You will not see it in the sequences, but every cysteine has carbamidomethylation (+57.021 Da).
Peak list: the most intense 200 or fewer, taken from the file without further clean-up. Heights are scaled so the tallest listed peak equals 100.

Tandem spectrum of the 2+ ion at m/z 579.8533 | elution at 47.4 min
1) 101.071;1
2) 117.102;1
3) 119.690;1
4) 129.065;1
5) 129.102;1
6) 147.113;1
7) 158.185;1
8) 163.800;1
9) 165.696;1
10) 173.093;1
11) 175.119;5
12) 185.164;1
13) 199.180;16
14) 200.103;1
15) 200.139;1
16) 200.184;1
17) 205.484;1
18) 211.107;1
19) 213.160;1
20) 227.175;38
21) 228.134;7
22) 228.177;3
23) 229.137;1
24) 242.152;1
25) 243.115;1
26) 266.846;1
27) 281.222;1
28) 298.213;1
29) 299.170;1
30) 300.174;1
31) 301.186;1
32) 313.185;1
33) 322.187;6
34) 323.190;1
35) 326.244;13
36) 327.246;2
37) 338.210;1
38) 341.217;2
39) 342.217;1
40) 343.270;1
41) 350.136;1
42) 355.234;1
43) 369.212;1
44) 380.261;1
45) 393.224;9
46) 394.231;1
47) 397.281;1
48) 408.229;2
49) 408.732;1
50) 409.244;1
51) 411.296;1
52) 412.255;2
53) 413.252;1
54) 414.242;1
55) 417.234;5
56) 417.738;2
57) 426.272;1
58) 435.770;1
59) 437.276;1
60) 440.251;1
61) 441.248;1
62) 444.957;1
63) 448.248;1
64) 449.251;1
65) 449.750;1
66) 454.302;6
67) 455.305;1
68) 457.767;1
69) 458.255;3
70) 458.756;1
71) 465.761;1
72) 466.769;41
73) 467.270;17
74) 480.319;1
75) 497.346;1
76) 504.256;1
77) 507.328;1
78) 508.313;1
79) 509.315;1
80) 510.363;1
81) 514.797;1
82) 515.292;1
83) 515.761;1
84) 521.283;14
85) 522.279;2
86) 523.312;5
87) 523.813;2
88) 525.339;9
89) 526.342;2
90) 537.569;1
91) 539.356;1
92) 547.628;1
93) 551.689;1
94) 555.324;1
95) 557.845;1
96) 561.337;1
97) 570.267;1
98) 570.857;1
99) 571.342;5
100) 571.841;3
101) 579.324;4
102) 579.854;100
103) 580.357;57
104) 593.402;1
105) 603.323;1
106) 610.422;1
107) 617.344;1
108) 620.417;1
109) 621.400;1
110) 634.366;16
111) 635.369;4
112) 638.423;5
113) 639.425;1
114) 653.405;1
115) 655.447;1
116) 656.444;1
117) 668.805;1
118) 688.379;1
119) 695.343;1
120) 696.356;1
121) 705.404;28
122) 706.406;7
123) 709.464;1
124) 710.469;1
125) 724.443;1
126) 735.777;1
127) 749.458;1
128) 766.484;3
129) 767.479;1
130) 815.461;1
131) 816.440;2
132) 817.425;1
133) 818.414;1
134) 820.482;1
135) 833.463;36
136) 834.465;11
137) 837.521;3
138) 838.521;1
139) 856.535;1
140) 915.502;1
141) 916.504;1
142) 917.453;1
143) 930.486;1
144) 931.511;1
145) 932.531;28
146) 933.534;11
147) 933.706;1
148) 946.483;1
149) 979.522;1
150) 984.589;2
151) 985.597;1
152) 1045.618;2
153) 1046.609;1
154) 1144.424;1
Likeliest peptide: LLVQALQAFR
Est. probability: 0.99
Also possible: none found
Chemical formula: C54H91N15O13 | Theoretical neutral mass: 1157.6921 Da | Precursor error: -0.0 ppm | Intensity explained: 93% | Cleavages seen: 9 of 9
Labelled peaks: {"175.119": "y_1", "322.187": "y_2", "393.224": "y_3", "521.283": "y_4", "634.366": "y_5", "705.404": "y_6", "833.463": "y_7", "417.234": "y_7^2", "932.531": "y_8", "466.769": "y_8^2", "1045.618": "y_9", "523.312": "y_9^2", "227.175": "b_2", "326.244": "b_3", "454.302": "b_4", "525.339": "b_5", "638.423": "b_6", "766.484": "b_7", "837.521": "b_8", "984.589": "b_9", "504.256": "y_4-NH3", "617.344": "y_5-NH3", "688.379": "y_6-NH3", "816.440": "y_7-NH3", "915.502": "y_8-NH3", "458.255": "y_8-NH3^2", "514.797": "y_9-NH3^2", "437.276": "b_4-NH3", "507.328": "b_5-H2O", "508.313": "b_5-NH3", "620.417": "b_6-H2O", "621.400": "b_6-NH3", "749.458": "b_7-NH3", "199.180": "a_2", "497.346": "a_5", "571.342": "precursor-NH3^2", "579.854": "precursor^2", "185.164": "internal LV-CO", "200.103": "internal QA", "200.139": "internal VQ-CO", "213.160": "internal LV", "228.134": "internal VQ", "242.152": "internal LQ", "299.170": "internal VQA", "313.185": "internal QAL", "341.217": "internal LVQ", "412.255": "internal LVQA", "441.248": "internal QALQ", "101.071": "imm. Q", "200.184": "a_2 13C", "228.177": "b_2 13C", "229.137": "internal VQ 13C", "300.174": "internal VQA 13C", "323.190": "y_2 13C", "327.246": "b_3 13C", "342.217": "internal LVQ 13C", "394.231": "y_3 13C", "417.738": "y_7^2 13C", "455.305": "b_4 13C", "458.756": "y_8-NH3^2 13C", "467.270": "y_8^2 13C", "509.315": "b_5-NH3 13C", "523.813": "y_9^2 13C", "526.342": "b_5 13C", "571.841": "precursor-NH3^2 13C", "580.357": "precursor^2 13C", "635.369": "y_5 13C", "639.425": "b_6 13C", "706.406": "y_6 13C", "834.465": "y_7 13C", "838.521": "b_8 13C", "916.504": "y_8-NH3 13C", "933.534": "y_8 13C", "985.597": "b_9 13C"}

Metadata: Tandem mass spectra were obtained by HCD. The sample consists of synthetic peptides.